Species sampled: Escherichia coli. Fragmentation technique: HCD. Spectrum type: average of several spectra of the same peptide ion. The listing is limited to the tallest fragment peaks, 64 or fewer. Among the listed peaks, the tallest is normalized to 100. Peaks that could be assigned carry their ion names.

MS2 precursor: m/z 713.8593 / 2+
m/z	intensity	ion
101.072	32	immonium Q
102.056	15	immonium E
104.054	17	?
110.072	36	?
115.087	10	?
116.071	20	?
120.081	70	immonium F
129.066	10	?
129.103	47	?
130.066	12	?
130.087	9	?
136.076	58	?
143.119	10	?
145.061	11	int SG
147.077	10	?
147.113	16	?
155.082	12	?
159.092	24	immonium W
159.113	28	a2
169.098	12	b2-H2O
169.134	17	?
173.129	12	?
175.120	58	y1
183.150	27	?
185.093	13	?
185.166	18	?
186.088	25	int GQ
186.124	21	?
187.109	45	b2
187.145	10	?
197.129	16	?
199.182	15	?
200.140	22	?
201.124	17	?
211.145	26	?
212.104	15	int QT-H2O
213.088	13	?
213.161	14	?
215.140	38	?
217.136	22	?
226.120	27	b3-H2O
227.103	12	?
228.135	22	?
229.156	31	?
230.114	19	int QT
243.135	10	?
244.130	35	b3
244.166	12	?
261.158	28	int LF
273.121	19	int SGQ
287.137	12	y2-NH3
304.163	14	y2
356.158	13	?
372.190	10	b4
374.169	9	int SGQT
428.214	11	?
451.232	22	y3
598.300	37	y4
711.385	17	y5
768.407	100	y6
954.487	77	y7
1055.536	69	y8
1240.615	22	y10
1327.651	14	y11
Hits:
* VSGQTWGLFFER (prob. 99%)
Modified residues: none | Molecular formula: C67H95N17O18 | Theoretical neutral mass: 1425.7041 Da | Cleavages seen: 11 of 11 | Source protein: Adenylate cyclase (cyaA, P00936) | Protein's organism: Escherichia coli | Order not shown by the fragments: none